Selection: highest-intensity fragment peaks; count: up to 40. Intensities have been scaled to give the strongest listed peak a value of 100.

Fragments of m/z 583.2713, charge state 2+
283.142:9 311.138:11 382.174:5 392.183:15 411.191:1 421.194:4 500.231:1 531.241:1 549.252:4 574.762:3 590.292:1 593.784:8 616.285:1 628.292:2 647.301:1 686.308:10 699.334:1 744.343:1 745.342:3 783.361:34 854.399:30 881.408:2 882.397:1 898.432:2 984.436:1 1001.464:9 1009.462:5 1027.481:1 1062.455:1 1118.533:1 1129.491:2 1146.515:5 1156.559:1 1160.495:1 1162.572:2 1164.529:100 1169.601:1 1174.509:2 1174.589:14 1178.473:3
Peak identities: no assignments
Suggested sequence: unknown

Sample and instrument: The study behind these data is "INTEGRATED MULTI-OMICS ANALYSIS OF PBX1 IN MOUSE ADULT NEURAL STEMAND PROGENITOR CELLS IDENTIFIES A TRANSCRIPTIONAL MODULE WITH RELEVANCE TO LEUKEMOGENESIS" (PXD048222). The material is from Mus musculus. Digestion of the proteins employed trypsin. The measurements were made on timsTOF Pro 2. The software merged each recognised isotope cluster into one peak at charge 1.